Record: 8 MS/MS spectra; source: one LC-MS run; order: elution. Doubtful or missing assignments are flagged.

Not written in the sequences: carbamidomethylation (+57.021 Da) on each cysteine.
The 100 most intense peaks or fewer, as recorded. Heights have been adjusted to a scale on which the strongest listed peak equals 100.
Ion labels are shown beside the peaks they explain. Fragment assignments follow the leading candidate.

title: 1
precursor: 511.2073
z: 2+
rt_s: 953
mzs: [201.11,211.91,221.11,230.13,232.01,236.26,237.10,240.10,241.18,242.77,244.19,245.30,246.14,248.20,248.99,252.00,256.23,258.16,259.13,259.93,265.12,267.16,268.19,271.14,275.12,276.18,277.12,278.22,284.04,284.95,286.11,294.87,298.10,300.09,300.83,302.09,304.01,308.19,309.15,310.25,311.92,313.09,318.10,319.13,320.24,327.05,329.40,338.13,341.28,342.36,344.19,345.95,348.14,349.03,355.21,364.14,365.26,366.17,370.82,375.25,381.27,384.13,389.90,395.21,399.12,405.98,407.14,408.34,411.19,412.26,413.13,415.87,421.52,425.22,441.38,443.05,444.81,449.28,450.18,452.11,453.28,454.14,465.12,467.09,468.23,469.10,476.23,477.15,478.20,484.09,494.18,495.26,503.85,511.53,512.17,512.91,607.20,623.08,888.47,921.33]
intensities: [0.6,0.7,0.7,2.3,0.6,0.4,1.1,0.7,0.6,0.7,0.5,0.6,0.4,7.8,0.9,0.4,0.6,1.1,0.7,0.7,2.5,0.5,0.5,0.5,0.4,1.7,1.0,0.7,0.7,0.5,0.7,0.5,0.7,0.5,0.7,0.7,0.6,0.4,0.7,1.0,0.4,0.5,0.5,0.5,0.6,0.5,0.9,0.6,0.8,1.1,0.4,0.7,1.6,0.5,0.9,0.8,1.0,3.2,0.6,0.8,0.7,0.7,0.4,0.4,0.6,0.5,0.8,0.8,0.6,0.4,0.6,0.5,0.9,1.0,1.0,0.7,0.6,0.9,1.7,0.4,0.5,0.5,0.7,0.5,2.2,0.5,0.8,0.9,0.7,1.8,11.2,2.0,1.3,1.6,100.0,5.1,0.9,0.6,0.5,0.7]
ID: unknown

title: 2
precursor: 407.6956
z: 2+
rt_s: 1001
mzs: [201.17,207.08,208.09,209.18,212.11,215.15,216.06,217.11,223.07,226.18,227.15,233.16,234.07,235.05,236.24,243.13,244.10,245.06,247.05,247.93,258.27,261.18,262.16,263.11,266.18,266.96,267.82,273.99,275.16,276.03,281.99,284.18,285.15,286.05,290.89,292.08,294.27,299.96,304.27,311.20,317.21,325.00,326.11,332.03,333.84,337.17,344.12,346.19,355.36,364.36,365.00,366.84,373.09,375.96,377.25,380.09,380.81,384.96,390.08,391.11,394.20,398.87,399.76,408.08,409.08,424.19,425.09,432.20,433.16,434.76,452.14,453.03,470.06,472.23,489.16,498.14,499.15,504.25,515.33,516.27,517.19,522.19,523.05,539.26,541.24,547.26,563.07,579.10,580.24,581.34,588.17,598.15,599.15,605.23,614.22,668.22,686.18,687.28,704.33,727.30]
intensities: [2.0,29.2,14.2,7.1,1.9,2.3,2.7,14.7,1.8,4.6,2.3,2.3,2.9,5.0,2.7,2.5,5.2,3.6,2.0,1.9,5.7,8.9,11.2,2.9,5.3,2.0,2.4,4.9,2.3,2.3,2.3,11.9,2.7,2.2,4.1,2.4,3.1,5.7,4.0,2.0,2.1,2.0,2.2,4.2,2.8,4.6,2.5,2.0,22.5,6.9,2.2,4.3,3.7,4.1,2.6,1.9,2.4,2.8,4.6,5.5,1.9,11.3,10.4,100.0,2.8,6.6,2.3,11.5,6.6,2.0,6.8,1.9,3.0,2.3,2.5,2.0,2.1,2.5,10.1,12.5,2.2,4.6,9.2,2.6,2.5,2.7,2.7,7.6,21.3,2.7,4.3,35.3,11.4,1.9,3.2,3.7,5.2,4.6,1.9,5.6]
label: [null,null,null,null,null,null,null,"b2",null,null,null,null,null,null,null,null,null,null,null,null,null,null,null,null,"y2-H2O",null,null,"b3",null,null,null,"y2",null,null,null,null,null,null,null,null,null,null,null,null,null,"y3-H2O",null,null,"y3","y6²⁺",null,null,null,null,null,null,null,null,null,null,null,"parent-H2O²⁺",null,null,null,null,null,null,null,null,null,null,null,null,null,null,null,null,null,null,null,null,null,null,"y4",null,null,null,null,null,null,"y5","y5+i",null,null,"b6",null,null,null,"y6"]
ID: SEGWAHK 85%
Modified residues: none
Matched intensity: 23%
Protein match: Gluconokinase (gntK, P12011)

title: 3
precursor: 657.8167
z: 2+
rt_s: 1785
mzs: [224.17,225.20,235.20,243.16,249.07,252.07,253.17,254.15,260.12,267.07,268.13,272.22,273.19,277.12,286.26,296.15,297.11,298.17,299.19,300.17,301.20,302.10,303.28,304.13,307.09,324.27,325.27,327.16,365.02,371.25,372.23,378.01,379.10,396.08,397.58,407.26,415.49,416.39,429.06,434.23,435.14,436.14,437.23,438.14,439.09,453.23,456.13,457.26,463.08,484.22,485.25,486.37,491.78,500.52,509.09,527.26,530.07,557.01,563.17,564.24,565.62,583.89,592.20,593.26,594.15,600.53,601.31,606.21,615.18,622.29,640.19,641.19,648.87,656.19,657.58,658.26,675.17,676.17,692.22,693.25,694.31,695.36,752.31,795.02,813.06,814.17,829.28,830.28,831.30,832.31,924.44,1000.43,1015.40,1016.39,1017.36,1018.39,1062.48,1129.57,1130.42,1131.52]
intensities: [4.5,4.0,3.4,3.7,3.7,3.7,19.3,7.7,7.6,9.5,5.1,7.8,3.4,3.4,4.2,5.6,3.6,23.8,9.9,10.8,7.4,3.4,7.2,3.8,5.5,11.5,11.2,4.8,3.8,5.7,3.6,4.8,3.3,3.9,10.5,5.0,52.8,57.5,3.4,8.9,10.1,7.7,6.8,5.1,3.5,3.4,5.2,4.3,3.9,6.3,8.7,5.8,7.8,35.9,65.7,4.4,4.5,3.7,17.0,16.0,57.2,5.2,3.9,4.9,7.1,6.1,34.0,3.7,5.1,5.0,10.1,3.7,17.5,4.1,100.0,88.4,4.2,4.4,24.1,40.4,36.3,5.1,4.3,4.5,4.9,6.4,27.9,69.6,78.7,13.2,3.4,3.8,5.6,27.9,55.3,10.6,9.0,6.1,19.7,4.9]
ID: no peptide assigned

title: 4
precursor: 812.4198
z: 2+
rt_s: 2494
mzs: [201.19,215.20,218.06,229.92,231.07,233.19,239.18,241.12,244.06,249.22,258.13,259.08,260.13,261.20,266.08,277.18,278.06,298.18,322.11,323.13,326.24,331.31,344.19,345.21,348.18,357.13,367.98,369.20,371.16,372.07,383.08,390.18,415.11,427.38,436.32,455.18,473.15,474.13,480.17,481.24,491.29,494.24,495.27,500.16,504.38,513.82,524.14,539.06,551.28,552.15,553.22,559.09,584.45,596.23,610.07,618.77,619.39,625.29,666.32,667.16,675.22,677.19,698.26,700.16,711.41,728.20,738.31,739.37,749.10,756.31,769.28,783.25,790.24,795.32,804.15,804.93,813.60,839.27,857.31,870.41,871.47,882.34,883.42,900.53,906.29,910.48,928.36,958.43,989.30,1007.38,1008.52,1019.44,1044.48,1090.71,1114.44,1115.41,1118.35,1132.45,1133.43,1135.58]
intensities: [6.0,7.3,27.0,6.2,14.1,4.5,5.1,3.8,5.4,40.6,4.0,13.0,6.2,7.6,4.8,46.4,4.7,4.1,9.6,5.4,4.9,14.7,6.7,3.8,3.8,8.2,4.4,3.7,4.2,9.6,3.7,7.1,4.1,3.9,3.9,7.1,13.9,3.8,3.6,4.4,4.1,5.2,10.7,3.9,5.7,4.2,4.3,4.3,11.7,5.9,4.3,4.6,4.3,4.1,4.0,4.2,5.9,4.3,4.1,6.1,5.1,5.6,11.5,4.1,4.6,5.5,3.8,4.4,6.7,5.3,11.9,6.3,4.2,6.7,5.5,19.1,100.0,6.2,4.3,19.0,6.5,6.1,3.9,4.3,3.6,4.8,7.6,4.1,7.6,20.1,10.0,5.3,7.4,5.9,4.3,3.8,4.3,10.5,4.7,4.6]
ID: none found

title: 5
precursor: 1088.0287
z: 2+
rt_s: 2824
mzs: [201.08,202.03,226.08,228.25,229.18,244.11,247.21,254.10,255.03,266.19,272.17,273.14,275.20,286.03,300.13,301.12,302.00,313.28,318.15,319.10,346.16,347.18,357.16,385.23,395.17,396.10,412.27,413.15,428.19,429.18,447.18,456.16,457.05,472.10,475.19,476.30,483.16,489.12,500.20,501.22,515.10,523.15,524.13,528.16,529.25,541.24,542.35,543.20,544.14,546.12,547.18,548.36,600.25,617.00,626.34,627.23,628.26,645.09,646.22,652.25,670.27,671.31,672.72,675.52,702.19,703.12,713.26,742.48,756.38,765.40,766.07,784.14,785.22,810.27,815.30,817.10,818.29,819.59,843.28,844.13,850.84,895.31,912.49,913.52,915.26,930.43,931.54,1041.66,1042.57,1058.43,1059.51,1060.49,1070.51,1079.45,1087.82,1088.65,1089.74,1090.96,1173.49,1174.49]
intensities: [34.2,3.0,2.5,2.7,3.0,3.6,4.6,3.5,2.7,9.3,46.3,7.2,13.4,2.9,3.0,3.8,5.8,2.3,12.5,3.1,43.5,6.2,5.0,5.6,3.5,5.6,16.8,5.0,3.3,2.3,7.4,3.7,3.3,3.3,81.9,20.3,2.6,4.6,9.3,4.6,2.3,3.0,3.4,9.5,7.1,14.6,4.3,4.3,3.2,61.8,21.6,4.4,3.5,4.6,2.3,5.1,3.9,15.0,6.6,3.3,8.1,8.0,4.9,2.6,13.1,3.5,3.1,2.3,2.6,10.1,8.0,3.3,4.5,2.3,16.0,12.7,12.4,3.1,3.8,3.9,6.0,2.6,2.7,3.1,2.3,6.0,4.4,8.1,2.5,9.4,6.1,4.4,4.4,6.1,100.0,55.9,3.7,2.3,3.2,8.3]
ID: no peptide assigned

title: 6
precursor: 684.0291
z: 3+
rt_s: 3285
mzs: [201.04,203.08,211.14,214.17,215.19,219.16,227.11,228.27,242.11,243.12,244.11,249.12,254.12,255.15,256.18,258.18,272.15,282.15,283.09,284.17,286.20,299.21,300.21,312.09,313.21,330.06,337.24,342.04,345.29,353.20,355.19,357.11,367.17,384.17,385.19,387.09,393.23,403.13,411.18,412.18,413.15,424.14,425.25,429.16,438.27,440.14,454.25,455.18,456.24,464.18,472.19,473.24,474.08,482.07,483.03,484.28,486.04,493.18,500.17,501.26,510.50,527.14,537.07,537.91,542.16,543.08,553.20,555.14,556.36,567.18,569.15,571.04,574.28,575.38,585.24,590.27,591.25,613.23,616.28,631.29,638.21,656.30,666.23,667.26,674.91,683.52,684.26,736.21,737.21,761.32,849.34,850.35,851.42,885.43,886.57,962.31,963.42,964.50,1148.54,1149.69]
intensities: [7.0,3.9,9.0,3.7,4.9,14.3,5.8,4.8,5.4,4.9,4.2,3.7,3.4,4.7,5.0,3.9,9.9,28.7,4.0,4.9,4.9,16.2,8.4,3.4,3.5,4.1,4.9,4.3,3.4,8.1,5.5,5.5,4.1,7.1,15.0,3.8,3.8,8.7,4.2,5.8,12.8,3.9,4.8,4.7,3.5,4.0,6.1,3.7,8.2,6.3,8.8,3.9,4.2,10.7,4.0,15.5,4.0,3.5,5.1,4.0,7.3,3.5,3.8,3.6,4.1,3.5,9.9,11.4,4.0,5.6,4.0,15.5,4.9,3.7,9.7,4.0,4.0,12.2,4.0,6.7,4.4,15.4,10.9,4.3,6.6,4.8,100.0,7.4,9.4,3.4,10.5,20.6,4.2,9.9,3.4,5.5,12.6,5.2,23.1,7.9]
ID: none found

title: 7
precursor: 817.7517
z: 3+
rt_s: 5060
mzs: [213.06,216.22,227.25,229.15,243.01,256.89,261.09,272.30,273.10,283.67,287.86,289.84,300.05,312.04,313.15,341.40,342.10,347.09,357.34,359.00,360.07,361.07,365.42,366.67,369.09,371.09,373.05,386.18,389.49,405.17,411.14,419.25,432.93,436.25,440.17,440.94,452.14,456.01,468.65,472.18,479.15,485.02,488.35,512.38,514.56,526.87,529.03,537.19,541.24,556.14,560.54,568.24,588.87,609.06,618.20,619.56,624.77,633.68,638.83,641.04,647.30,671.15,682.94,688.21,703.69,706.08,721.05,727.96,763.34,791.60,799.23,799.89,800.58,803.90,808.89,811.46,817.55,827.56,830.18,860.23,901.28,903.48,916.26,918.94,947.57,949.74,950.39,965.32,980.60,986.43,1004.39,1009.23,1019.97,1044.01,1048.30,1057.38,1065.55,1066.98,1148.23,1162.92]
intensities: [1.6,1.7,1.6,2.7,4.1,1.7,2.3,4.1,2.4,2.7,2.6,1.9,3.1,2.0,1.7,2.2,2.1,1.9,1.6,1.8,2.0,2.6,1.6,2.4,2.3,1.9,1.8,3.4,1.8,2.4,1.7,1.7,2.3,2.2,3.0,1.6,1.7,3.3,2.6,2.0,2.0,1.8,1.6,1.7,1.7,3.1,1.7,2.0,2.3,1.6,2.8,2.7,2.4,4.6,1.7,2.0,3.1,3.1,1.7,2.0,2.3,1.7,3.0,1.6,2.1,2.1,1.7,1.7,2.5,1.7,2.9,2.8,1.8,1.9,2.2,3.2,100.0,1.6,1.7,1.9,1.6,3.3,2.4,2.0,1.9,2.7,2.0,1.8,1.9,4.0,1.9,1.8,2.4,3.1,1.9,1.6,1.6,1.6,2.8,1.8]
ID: unknown

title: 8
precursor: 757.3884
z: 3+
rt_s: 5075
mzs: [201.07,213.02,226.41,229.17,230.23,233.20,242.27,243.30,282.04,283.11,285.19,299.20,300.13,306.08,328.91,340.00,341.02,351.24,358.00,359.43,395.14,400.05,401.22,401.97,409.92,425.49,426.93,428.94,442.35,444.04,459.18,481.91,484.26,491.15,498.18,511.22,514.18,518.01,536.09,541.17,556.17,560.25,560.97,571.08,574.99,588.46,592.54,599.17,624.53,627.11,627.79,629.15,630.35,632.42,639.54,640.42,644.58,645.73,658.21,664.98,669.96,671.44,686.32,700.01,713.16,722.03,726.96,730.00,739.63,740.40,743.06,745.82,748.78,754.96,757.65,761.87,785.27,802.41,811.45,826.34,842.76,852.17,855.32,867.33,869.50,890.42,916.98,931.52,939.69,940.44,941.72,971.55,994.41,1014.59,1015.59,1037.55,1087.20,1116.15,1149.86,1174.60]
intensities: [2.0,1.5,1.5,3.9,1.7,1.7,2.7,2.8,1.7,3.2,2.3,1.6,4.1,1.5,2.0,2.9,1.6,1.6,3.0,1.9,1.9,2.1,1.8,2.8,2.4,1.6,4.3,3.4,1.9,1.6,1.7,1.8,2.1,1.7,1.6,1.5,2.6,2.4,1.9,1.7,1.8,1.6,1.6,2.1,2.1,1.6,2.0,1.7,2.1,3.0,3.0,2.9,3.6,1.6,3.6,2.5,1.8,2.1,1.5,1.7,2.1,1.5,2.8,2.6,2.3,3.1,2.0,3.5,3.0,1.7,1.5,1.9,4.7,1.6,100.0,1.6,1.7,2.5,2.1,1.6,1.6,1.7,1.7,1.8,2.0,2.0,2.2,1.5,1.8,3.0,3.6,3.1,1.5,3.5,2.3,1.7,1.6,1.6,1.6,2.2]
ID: not identified

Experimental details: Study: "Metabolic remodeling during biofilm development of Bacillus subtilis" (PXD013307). The sample was taken from Bacillus subtilis subsp. subtilis NCIB 3610 = ATCC 6051 = DSM 10. Conditions of this sample: strain: NCIB 3610; material: pellicle biofilm cells; time: 28 h. For digestion, trypsin was used. Which fragmentation method? HCD. The fragment scans are low resolution (about ±0.5 m/z).